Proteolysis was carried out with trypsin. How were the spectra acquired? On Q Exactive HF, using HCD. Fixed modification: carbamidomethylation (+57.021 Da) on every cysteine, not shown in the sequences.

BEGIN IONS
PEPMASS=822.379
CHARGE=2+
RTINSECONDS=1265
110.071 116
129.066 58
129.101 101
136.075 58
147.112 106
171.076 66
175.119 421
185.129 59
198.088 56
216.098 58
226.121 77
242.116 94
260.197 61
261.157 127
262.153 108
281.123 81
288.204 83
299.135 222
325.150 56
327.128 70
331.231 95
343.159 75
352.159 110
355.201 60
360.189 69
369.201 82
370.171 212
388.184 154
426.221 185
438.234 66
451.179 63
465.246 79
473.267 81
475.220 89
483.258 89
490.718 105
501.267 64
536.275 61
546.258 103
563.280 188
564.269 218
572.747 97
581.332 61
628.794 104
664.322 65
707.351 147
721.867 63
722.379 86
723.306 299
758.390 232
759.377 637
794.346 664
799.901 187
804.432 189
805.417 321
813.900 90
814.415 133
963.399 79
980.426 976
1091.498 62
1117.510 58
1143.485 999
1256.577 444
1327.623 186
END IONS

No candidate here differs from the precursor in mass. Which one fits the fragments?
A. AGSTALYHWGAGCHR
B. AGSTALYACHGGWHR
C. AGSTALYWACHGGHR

Option C: AGSTALYWACHGGHR.

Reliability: 0.99
Peaks accounted for: 1143.485: y9, 980.426: y8, 794.346: y7, 1256.577: y10, 175.119: y1, 723.306: y6, 299.135: b4-H2O, 370.171: b5-H2O, 563.280: y5, 1327.623: y11, 426.221: y4, 388.184: b5, 110.071: Imm-H, 490.718: y8(2+), 628.794: y10(2+), 546.258: y5-NH3, 483.258: b6-H2O, 369.201: y3, 963.399: y8-NH3, 360.189: a5, 664.322: b7, 501.267: b6, 185.129: internal AL, 216.098: b3, 129.066: b2, 136.075: Imm-Y, 198.088: b3-H2O